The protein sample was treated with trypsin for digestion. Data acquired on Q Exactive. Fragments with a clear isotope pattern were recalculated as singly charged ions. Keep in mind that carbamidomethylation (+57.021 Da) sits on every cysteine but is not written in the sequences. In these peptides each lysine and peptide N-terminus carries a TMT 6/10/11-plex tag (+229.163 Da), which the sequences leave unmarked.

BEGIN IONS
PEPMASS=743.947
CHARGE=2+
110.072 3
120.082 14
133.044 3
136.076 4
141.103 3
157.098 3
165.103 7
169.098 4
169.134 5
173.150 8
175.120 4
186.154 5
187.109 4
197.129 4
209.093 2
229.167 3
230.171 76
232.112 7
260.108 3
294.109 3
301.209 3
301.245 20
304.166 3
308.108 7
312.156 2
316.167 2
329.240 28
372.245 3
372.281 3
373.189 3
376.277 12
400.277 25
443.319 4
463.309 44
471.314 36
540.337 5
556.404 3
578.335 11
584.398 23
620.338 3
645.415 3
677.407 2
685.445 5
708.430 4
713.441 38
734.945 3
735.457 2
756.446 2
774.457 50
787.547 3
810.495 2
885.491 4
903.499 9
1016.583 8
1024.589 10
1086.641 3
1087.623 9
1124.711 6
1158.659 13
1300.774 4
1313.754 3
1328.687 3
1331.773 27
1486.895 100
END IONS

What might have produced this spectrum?
VAALEPVDSK
Probability correct: 99%
Not ruled out: none in contention

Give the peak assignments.
internal PV-CO at 169.134 | internal PV at 197.129 | whole tag at 230.171 | a1 at 301.245 | internal PVD at 312.156 | b1 at 329.240 | a2 at 372.281 | y1 at 376.277 | b2 at 400.277 | a3 at 443.319 | y2 at 463.309 | b3 at 471.314 | a4 at 556.404 | y3 at 578.335 | b4 at 584.398 | y4 at 677.407 | a5 at 685.445 | b5 at 713.441 | precursor-H2O(2+) at 734.945 | y5-H2O at 756.446 | y5 at 774.457 | b6 at 810.495 | y6-H2O at 885.491 | y6 at 903.499 | y7 at 1016.583 | b8 at 1024.589 | y8 at 1087.623 | y9 at 1158.659 | precursor at 1486.895